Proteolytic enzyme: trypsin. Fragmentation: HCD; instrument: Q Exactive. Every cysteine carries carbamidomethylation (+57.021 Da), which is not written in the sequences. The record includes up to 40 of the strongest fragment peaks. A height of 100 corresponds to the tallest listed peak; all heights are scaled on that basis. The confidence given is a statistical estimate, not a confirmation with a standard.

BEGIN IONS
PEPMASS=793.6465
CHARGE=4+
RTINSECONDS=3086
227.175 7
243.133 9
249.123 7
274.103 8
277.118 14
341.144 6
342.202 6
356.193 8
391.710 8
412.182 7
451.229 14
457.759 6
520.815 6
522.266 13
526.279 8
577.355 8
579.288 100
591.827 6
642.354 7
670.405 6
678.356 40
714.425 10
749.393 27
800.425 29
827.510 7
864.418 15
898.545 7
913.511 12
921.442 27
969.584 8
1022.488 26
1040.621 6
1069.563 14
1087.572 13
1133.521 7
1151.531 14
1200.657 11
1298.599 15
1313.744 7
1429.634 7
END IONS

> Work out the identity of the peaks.
| m/z | ion |
|---|---|
| 451.229 | y3 +FER |
| 522.266 | y4 +A |
| 579.288 | y5 +G |
| 678.356 | y6 +V |
| 749.393 | y7 +A |
| 864.418 | y8 +D |
| 921.442 | y9 +G |
| 1022.488 | y10 +T |
| 1151.531 | y11 +E |
| 1298.599 | y12 +F |
| 1429.634 | y13 +M |
| 642.354 | b6 |
| 800.425 | b8 +SA |
| 913.511 | b9 +L |
| 1087.572 | b11 +SS |
| 1200.657 | b12 +I |
| 1313.744 | b13 +L |
| 1133.521 | y11-H2O |
| 356.193 | b7-H2O++ |
| 391.710 | b8-H2O++ |
| 1069.563 | b11-H2O |
| 591.827 | b12-H2O++ |
| 227.175 | int(IL) |
| 243.133 | int(LE) |
| 249.123 | int(FE-CO) |
| 274.103 | int(TGD) |
| 277.118 | int(FE) |

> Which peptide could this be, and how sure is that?
KNTLNASALSSILEQTAMFETGDAVGAFER (confidence 99%)

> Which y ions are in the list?
y3, y4, y5, y6, y7, y8, y9, y10, y11, y12 and y13.

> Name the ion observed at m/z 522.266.
m/z 522.266 = y4; the last 4 residues (AFER), charge 1+.

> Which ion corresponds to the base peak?
m/z 579.288 is labelled y5, which refers to the last 5 residues (GAFER), charge 1+.

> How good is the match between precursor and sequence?
m/z calculated: 793.6461. Resulting error: +0.5 ppm.